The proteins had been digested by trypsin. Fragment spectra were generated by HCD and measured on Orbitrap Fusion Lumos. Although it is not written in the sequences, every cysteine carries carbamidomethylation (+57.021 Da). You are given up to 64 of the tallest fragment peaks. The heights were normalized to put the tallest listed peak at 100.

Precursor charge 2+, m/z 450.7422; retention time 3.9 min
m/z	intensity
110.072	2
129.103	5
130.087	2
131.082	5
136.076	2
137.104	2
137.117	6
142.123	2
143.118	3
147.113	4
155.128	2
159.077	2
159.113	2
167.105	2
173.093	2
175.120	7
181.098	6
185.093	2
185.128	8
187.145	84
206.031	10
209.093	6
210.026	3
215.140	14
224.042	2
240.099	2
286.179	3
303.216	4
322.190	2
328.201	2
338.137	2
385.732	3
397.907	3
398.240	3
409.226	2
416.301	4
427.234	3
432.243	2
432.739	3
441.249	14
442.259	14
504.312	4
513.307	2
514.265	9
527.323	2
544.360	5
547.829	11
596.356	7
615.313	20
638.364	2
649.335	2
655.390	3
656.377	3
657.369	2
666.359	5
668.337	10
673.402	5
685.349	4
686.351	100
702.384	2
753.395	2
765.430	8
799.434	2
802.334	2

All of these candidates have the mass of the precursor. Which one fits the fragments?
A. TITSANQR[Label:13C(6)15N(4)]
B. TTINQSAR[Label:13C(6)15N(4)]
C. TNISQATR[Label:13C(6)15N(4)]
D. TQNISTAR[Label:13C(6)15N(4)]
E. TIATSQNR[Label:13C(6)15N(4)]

TIATSQNR[Label:13C(6)15N(4)], candidate E.

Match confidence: 0.99
Marked peaks: 686.351 [y_6], 187.145 [a_2], 615.313 [y_5], 215.140 [b_2], 668.337 [y_6-H2O], 514.265 [y_4], 185.128 [y_1], 286.179 [b_3], 427.234 [y_3], 173.093 [internal AT], 799.434 [y_7]